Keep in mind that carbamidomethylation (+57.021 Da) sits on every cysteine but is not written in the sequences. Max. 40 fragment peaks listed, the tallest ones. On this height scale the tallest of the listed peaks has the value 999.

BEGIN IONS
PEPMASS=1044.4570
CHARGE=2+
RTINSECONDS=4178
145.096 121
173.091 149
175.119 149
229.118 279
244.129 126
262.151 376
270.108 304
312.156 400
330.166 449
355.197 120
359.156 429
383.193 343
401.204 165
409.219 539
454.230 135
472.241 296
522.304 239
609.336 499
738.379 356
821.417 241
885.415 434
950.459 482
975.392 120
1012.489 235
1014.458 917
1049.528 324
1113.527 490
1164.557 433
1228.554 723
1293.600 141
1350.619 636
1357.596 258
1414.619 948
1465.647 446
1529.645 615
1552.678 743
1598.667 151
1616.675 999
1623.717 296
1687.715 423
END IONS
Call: LDTAASDGEDVEM(+15.99)ESLFSR
P(correct): 99%
Chemical formula: C85H134N22O37S
Error: -0.3 ppm
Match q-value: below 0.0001
Protein's organism: Pisum sativum
Precursor neutral mass: 2086.899 Da
Order not fixed by the main ion series: L1-D2
Peak annotations: 145.10 is int(TA-CO); 173.09 is int(TA); 175.12 is y1; 229.12 is b2; 244.13 is int(TAA); 262.15 is y2; 312.16 is b3-H2O; 330.17 is b3; 359.16 is int(DTAA); 383.19 is b4-H2O; 401.20 is b4; 409.22 is y3; 454.23 is b5-H2O; 472.24 is b5; 522.30 is y4; 609.34 is y5; 738.38 is y6; 821.42 is y7-CH4SO; 885.42 is y7; 950.46 is y8-CH4SO; 975.39 is b10; 1014.46 is y8; 1049.53 is y9-CH4SO; 1113.53 is y9; 1164.56 is y10-CH4SO; 1228.55 is y10; 1293.60 is y11-CH4SO; 1350.62 is y12-CH4SO; 1357.60 is y11; 1414.62 is y12; 1465.65 is y13-CH4SO; 1529.65 is y13; 1552.68 is y14-CH4SO; 1598.67 is y14-H2O; 1616.68 is y14; 1623.72 is y15-CH4SO; 1687.72 is y15

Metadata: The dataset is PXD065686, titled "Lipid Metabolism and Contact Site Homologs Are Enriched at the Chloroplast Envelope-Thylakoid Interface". Sample source (organism): Lathyrus oleraceus. The sample: material: chloroplast membrane fraction; extract: sucrose gradient membrane fraction, in-gel tryptic digest. The digest was prepared with trypsin. Run on Orbitrap Eclipse.